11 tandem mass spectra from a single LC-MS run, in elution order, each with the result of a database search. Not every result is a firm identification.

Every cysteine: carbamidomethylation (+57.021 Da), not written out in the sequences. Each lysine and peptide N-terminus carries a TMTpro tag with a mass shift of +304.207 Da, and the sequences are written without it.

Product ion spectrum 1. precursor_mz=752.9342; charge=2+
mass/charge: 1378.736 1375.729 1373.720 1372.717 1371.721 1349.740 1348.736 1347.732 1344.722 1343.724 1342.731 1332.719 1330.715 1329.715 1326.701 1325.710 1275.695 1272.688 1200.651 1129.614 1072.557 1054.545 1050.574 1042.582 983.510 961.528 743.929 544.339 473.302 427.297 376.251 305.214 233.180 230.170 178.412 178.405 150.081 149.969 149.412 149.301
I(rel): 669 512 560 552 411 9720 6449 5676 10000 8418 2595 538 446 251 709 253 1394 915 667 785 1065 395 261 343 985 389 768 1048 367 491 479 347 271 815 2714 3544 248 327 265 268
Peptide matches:
1. ASGAQLEAK with a sodium ion in place of a proton (+21.982 Da); the site is not settled (prob. 40%)
2. another sequence or form (prob. 60%)
Neutral mass: 1503.854 Da
Ion assignments:
305.214	intact tag
376.251	b1+
743.929	parent-H2O++
983.510	b7+
1042.582	y7+
1054.545	b8+
1129.614	y8+

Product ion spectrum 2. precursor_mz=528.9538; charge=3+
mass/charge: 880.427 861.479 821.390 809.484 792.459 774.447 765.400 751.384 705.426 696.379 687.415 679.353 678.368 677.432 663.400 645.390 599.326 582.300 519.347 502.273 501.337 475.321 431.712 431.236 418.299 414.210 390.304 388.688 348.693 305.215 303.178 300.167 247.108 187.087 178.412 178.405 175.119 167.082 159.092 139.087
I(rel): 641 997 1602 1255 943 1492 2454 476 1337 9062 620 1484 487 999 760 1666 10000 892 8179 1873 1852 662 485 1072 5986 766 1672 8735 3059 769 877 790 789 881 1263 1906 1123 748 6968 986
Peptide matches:
1. ITWSN(-nh3)PPAQGAR (prob. 75%)
2. another sequence or form (prob. 25%)
Neutral mass: 1583.840 Da
Ion assignments:
159.092	imm W
175.119	y1+
300.167	y6++
303.178	y3+
305.215	intact tag
348.693	y7++
388.688	y8-NH3++
390.304	a1+
414.210	y4-NH3+
418.299	b1+
431.236	y4+
431.712	y9-H2O++
501.337	b2-H2O+
502.273	y5+
519.347	b2+
582.300	y6-NH3+
599.326	y6+
677.432	a3+
679.353	y7-NH3+
687.415	b3-H2O+
696.379	y7+
705.426	b3+
774.447	b4-H2O+
792.459	b4+
880.427	y9+

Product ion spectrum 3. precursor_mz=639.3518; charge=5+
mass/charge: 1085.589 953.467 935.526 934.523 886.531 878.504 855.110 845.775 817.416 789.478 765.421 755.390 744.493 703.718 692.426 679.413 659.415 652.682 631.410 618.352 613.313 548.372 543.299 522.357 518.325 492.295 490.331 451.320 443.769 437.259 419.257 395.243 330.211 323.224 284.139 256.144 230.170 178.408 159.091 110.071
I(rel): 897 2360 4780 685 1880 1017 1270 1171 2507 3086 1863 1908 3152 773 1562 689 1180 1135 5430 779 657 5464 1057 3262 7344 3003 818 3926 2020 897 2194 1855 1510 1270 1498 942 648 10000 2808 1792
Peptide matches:
1. RGIDGVDGVKGEM(ox)GYPGLPGCK at M+2 (prob. 40%)
2. RGIDGVDGVKGEMGYP(ox)GLPGCK at M+2 (prob. 20%)
3. another sequence or form (prob. 40%)
The fragments leave the site open.
Neutral mass: 3191.723 Da (M+2 peak)
Ion assignments for the first candidate:
451.320	y1+
765.421	y4+
878.504	y5+
935.526	y6+

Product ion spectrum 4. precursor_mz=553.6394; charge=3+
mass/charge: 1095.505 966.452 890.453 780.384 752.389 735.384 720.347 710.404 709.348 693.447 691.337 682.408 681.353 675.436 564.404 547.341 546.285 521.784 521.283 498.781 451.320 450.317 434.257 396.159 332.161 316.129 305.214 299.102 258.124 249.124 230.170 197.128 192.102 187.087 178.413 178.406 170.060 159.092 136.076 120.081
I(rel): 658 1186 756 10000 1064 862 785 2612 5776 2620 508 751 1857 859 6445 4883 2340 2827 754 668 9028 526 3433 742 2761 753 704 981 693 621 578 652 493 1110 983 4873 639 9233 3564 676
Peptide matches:
1. D(-h2o)GSYAWEIK (prob. 55%)
2. DGS(-h2o)YAWEIK (prob. 35%)
The fragments leave the site open.
Neutral mass: 1657.896 Da
Ion assignments for the first candidate:
136.076	imm Y
159.092	imm W
258.124	internal AW
305.214	intact tag
316.129	internal WE
451.320	y1+
546.285	b3+
564.404	y2+
675.436	y3-H2O+
681.353	a4+
691.337	b4-H2O+
693.447	y3+
709.348	b4+
752.389	a5+
780.384	b5+
1095.505	b7+

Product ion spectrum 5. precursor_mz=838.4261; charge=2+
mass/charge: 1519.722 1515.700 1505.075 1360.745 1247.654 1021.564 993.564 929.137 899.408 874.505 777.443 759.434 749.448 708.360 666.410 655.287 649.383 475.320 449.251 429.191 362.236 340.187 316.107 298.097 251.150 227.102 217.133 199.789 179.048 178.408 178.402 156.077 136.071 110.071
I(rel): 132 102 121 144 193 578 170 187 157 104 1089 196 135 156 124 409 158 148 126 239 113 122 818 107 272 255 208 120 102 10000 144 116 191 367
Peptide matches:
1. GISSQPFPELHC (prob. 99%)
Modifications: only the fixed ones | Elemental formula: C68[13C]7H115N17[15N]2O22S | Calculated monoisotopic mass: 1674.8360 Da | Neutral mass: 1674.838 Da | Cleavage: one end was not made by the enzyme | Order not shown by the fragments: P6-F7, P8-E9
Ion assignments:
110.071	imm H
179.048	y1+
298.097	y2-H2O+
316.107	y2+
340.187	internal PEL
362.236	b1+
429.191	y3+
475.320	b2+
649.383	b4+
655.287	y5+
749.448	a5+
759.434	b5-H2O+
777.443	b5+
899.408	y7+
993.564	a7+
1021.564	b7+
1247.654	b9+
1360.745	b10+

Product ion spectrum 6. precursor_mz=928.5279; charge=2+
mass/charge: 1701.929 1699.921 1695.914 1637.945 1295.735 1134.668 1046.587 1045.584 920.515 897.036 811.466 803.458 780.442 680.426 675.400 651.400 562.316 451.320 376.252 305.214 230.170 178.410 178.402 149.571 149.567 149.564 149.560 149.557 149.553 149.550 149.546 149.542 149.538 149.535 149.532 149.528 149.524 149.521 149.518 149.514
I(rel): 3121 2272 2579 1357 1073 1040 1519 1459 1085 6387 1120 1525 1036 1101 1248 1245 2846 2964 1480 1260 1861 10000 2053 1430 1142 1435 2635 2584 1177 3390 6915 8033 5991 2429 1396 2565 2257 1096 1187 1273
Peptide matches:
1. AADLQLEMTQK (prob. 90%)
Modifications: only the fixed ones | Elemental formula: C68[13C]14H140N16[15N]4O25S | Calculated monoisotopic mass: 1855.0370 Da | Neutral mass: 1855.041 Da | Order not shown by the fragments: A2-D3, L6-E7, T9-Q10
Ion assignments:
305.214	intact tag
376.252	b1+
451.320	y1+
562.316	b3+
675.400	b4+
680.426	y3+
803.458	b5+
811.466	y4+
1045.584	b7+
1046.587	b7+ isotope

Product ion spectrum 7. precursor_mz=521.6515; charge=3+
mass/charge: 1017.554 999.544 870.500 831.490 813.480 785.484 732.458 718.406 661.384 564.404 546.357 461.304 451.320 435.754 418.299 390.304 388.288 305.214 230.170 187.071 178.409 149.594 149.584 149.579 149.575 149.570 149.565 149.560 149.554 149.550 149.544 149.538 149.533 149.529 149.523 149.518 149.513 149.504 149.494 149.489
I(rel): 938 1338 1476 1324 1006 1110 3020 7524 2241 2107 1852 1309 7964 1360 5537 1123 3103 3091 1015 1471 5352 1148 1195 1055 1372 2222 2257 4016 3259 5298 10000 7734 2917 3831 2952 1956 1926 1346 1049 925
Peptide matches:
1. IQDGLGE(-h2o)LK (prob. 30%)
2. another sequence or form (prob. 70%)
Neutral mass: 1561.933 Da
Ion assignments:
305.214	intact tag
390.304	a1+
418.299	b1+
451.320	y1+
546.357	b2+
564.404	y2+
661.384	b3+
718.406	b4+
732.458	y4+
813.480	b5-H2O+
831.490	b5+
870.500	b6-H2O+
999.544	b7+

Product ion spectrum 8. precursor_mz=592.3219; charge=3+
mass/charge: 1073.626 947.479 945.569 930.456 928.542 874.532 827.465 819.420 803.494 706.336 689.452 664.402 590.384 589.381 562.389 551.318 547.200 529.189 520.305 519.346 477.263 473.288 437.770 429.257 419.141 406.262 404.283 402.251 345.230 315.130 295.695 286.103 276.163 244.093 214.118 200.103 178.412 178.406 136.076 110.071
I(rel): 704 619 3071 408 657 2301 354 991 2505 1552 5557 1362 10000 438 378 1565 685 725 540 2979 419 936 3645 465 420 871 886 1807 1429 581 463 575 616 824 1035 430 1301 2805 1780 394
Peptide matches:
1. VM(ox)LYQISEEVSR at M+1 (prob. 90%)
Modifications: oxidation on M2 | Elemental formula: C71[13C]7H129N17[15N]2O25S | Calculated monoisotopic mass: 1772.9303 Da | Neutral mass: 1773.944 Da (M+1 peak) | Order not shown by the fragments: S7-R12
Ion assignments:
136.076	imm Y
404.283	b1+
551.318	b2+
664.402	b3+
706.336	y6+
819.420	y7+
827.465	b4+
930.456	y8-NH3+
947.479	y8+

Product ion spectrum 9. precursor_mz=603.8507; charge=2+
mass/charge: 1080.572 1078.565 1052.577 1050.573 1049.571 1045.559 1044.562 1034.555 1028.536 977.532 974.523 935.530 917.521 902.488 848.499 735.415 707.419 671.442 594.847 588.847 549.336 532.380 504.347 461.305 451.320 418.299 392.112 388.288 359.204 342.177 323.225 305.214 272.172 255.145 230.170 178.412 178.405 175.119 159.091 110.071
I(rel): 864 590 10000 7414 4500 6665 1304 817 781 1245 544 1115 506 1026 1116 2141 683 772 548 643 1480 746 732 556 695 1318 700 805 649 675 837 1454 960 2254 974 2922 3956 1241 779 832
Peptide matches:
1. PFWLSPR (prob. 99%)
Modifications: only the fixed ones | Elemental formula: C53[13C]7H88N12[15N]2O12 | Calculated monoisotopic mass: 1205.6882 Da | Neutral mass: 1205.687 Da | Cleavage: one end was not made by the enzyme | Order not shown by the fragments: P1-F2
Ion assignments:
159.091	imm W
175.119	y1+
255.145	y2-NH3+
272.172	y2+
305.214	intact tag
342.177	y3-NH3+
359.204	y3+
549.336	b2+
594.847	parent-H2O++
707.419	a3+
735.415	b3+
848.499	b4+
917.521	b5-H2O+
935.530	b5+

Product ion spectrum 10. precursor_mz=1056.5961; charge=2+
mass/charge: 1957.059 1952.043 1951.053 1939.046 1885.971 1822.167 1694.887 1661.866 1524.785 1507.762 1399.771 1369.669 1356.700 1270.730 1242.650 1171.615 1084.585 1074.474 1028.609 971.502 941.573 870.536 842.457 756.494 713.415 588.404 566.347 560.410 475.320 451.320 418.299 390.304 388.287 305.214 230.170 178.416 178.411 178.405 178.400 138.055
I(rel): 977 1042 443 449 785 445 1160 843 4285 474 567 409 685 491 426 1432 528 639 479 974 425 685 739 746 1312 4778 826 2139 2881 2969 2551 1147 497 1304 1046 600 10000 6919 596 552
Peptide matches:
1. IGLPANASLEEFDK (prob. 99%)
Modifications: only the fixed ones | Elemental formula: C83[13C]14H156N18[15N]4O29 | Calculated monoisotopic mass: 2111.1760 Da | Neutral mass: 2111.178 Da | Cleavage: one end was not made by the enzyme | Order not shown by the fragments: P4-A5
Ion assignments:
305.214	intact tag
390.304	a1+
418.299	b1+
451.320	y1+
475.320	b2+
560.410	a3+
566.347	y2+
588.404	b3+
713.415	y3+
756.494	b5+
842.457	y4+
870.536	b6+
941.573	b7+
971.502	y5+
1028.609	b8+
1084.585	y6+
1171.615	y7+
1242.650	y8+
1270.730	b10+
1356.700	y9+
1399.771	b11+
1507.762	y11-NH3+
1524.785	y11+
1661.866	b13+
1694.887	y13+

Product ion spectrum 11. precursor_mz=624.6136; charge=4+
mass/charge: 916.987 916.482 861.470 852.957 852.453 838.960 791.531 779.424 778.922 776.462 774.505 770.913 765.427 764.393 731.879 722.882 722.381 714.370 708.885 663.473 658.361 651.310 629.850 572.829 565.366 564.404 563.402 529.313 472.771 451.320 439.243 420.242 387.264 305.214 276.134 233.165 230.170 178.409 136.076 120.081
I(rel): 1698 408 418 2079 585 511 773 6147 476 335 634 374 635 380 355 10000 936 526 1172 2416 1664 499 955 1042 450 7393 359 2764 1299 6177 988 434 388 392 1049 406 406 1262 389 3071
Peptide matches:
1. GCELYVQLHGIQQVLK at M+2 (prob. 80%)
2. another sequence or form (prob. 20%)
Neutral mass: 2494.425 Da (M+2 peak)
Ion assignments:
136.076	imm Y
305.214	intact tag
451.320	y1+
564.404	y2+
651.310	b3+
663.473	y3+
764.393	b4+
774.505	y4-NH3+
778.922	b11-H2O++
779.424	b11-H2O++ isotope
791.531	y4+

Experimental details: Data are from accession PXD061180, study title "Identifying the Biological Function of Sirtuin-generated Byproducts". The material is from Homo sapiens. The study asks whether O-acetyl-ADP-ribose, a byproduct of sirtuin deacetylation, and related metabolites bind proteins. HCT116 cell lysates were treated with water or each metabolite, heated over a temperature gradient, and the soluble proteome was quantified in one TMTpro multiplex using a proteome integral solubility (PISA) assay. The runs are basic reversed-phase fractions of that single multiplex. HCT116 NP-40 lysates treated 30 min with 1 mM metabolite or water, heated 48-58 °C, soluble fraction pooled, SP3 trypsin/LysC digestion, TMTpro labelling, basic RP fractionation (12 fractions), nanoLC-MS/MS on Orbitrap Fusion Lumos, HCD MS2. Recorded for this sample: strain: HCT116; material: cell lysate; extract: soluble fraction after 48-58 °C heat gradient; multiplexed treatments: water control, O-acetyl-ADP-ribose, ADP-ribose, nicotinamide, NAD, AMP (1 mM each). The protease here was trypsin. Measured on Orbitrap Fusion Lumos (HCD).